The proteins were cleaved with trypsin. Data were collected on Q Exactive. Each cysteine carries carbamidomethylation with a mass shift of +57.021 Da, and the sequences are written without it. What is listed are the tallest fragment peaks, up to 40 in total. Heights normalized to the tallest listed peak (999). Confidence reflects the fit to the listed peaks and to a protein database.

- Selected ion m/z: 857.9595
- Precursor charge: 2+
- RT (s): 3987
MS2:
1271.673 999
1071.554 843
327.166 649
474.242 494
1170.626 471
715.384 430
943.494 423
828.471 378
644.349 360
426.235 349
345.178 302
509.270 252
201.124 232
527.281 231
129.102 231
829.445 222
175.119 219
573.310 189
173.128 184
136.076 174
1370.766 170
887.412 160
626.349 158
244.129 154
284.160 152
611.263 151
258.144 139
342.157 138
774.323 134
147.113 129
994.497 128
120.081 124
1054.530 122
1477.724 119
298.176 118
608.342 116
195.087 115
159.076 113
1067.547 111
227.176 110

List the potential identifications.
SGVTVTVQDIAAVGGGGAR
Estimated confidence: very strong

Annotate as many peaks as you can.
  175.119 y1
  474.242 y6
  573.310 y7
  715.384 y9
  828.471 y10
  943.494 y11
  1170.626 y13
  1271.673 y14
  244.129 b3
  345.178 b4
  1071.554 b11
  327.166 b4-H2O
  426.235 b5-H2O
  527.281 b6-H2O
  626.349 b7-H2O
  1054.530 b11-NH3
  173.128 internal-VT-CO
  201.124 internal-VT
  258.144 internal-GVT

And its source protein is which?
RND transporter, hydrophobe/amphiphile efflux-1 (HAE1) family (MXAN_2967, Q1D847), residues 636 to 654.

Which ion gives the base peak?
The ion y14 accounts for m/z 1271.673: the last 14 residues (TVQDIAAVGGGGAR), charge 1+.